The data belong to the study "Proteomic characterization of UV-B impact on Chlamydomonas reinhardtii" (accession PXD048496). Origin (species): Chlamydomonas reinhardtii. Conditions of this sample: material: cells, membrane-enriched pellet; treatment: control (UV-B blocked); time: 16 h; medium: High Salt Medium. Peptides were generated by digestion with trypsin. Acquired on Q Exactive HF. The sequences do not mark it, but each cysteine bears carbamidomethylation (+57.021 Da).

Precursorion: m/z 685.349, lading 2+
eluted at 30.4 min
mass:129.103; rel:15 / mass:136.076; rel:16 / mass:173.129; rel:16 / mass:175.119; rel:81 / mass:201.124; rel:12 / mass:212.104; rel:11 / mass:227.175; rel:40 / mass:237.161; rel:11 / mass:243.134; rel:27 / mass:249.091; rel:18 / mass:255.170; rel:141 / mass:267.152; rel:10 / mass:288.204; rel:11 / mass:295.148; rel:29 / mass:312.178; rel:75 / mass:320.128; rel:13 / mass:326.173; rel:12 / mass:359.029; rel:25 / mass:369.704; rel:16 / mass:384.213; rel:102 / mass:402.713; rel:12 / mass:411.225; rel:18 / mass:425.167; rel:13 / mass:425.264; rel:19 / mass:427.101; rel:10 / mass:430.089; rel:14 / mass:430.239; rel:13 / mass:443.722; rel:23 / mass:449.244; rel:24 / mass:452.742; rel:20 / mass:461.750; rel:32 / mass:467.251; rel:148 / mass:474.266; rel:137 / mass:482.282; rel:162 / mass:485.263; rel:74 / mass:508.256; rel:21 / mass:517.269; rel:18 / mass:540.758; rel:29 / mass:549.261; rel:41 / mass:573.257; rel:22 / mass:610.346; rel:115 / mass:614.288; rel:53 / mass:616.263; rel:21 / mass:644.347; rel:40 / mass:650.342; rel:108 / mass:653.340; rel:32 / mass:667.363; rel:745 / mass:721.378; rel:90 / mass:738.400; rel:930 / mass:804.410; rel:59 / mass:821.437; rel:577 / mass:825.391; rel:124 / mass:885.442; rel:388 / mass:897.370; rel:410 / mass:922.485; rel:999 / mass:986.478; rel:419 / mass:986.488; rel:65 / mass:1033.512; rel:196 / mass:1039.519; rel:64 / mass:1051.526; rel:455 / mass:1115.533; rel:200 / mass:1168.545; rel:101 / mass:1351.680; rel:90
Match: (fo)-LLETM(ox)AGQGLHR
ID confidence: 90%
Other contenders: none in contention
Explained intensity: 73%
Bond coverage: 10 of 11
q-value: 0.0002
Peak labels: y1 +R at 175.119 | y2 +H at 312.178 | y3 +L at 425.264 | y4 +G at 482.282 | y5 +Q at 610.346 | y6 +G at 667.363 | y7 +A at 738.400 | y7²⁺ at 369.704 | y8 +M(ox) at 885.442 | y9 +T at 986.488 | y10 +E at 1115.533 | b2 +(fo)-LL at 255.170 | b3 +E at 384.213 | b4 +T at 485.263 | y2-NH3 at 295.148 | y6-NH3 at 650.342 | y7-NH3 at 721.378 | y8-CH4SO at 821.437 | y9-CH4SO at 922.485 | y10-CH4SO at 1051.526 | y10-H2O²⁺ at 549.261 | b2-H2O at 237.161 | b4-H2O at 467.251 | b5-H2O at 614.288 | a2 at 227.175 | int LE at 243.134 | int TM(ox) at 249.091 | int TM(ox)A at 320.128